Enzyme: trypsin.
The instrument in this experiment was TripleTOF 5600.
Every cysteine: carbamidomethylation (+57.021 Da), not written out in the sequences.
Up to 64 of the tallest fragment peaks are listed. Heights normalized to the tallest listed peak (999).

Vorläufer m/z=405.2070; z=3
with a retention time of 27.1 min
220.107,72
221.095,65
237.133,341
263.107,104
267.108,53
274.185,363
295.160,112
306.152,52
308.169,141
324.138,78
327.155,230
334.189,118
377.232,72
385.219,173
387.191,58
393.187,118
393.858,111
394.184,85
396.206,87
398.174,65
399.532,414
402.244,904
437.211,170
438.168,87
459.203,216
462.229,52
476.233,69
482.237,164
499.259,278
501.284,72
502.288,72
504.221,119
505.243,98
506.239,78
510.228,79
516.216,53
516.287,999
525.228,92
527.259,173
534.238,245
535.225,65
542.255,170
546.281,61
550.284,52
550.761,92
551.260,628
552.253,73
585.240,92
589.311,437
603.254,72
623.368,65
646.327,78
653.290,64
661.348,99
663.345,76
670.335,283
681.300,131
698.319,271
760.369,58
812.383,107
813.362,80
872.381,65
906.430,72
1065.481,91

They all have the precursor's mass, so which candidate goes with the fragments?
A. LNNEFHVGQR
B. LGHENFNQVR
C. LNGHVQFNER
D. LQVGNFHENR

Select B (LGHENFNQVR). Match counts for b and y ions: 1 for A, 10 for B, 1 for C and 1 for D.

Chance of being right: 99%
Explained peaks: [(516.287, "y(4)"), (402.244, "y(3)"), (551.260, "b(5)"), (399.532, "prec-NH3 3+"), (274.185, "y(2)"), (499.259, "y(4)-NH3"), (698.319, "b(6)"), (385.219, "y(3)-NH3"), (437.211, "b(4)"), (542.255, "y(9)-NH3 2+"), (308.169, "b(3)"), (681.300, "b(6)-NH3"), (550.761, "y(9) 2+"), (438.168, "internal GHEN"), (646.327, "y(5)-NH3"), (663.345, "y(5)"), (906.430, "y(7)"), (398.174, "b(7)-NH3 2+"), (760.369, "y(6)-NH3"), (267.108, "internal HE")]